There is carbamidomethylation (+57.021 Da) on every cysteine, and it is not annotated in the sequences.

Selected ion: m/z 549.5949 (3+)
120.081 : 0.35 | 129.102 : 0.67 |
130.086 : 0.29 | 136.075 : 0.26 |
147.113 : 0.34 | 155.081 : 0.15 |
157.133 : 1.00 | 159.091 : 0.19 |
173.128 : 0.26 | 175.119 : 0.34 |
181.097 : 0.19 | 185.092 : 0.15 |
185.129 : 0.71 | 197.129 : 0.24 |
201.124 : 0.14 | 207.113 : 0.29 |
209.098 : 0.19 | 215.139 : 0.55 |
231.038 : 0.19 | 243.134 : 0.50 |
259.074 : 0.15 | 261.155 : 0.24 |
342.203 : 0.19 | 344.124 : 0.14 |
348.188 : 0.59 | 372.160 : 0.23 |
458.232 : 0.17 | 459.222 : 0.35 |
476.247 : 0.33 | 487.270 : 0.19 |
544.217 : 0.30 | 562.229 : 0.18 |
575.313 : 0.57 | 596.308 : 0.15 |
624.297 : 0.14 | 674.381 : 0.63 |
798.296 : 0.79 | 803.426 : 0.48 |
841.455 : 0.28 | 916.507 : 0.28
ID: M[Oxidation]AQTNPM[Oxidation]PGSLGPWK
Confidence in the match: 0.90
Other possibilities: none found
Chemical formula: C71H111N19O22S2
Error: +2.2 ppm
Bond coverage: 4 of 14
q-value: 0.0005
Residues the ladder does not order: M1-N5, P6-M7, P8-L11, G12-W14
Peak labels:
120.081 : 0.35 <unassigned> | 129.102 : 0.67 <y(1)-H2O> |
130.086 : 0.29 <y(1)-NH3> | 136.075 : 0.26 <unassigned> |
147.113 : 0.34 <y(1)> | 155.081 : 0.15 <b(2)-CH4SO> |
157.133 : 1.00 <unassigned> | 159.091 : 0.19 <imm W> |
173.128 : 0.26 <unassigned> | 175.119 : 0.34 <unassigned> |
181.097 : 0.19 <unassigned> | 185.092 : 0.15 <unassigned> |
185.129 : 0.71 <unassigned> | 197.129 : 0.24 <unassigned> |
201.124 : 0.14 <unassigned> | 207.113 : 0.29 <y(3)-NH3++> |
209.098 : 0.19 <unassigned> | 215.139 : 0.55 <unassigned> |
231.038 : 0.19 <unassigned> | 243.134 : 0.50 <unassigned> |
259.074 : 0.15 <unassigned> | 261.155 : 0.24 <unassigned> |
342.203 : 0.19 <unassigned> | 344.124 : 0.14 <unassigned> |
348.188 : 0.59 <unassigned> | 372.160 : 0.23 <unassigned> |
458.232 : 0.17 <unassigned> | 459.222 : 0.35 <unassigned> |
476.247 : 0.33 <unassigned> | 487.270 : 0.19 <y(4)> |
544.217 : 0.30 <b(5)-H2O> | 562.229 : 0.18 <b(5)> |
575.313 : 0.57 <unassigned> | 596.308 : 0.15 <unassigned> |
624.297 : 0.14 <unassigned> | 674.381 : 0.63 <unassigned> |
798.296 : 0.79 <unassigned> | 803.426 : 0.48 <unassigned> |
841.455 : 0.28 <y(8)> | 916.507 : 0.28 <unassigned>

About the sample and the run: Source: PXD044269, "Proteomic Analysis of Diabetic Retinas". Origin (species): Mus musculus. Recorded for this sample: strain: C57BL/6J; material: retina; extract: global proteome (no glycan enrichment). Cleaved with trypsin. The fragmentation method was HCD, and the measurements were made on LTQ Orbitrap Velos.